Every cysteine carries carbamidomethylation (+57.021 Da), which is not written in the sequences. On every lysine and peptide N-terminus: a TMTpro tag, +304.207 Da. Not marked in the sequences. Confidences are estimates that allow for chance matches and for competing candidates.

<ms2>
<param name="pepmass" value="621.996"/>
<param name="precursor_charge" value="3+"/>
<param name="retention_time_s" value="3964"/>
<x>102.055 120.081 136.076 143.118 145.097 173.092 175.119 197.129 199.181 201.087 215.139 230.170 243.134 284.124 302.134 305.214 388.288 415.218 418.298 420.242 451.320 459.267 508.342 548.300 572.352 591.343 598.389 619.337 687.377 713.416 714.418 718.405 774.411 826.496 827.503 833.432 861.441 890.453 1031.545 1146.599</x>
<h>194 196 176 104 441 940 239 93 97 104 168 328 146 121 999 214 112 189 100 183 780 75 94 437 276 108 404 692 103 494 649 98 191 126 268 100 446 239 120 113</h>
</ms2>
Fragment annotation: 175.119 -> y1 +R; 459.267 -> y4 +NGI; 572.352 -> y5 +L; 687.377 -> y6 +D; 774.411 -> y7 +S; 861.441 -> y8 +S; 1031.545 -> y10 +GL; 420.242 -> b1 +D; 548.300 -> b2 +Q; 619.337 -> b3 +A; 718.405 -> b4 +V; 833.432 -> b5 +D; 890.453 -> b6 +G; 591.343 -> a3; 305.214 -> tag ion
ID: DQAVDGLSSDLNGIR
Posterior probability: 99%
Chemical formula: C71[13C]7H131N21[15N]2O29
Calculated mass: 1862.9659 Da
Explained intensity: 32%
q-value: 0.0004

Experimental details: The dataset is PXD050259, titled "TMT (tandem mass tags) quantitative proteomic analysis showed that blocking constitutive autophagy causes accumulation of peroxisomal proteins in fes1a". Species sampled: Arabidopsis thaliana. Recorded for this sample: material: seedlings; medium: MS solid medium. Proteolysis: trypsin. Run on Q Exactive HF, fragmented with HCD.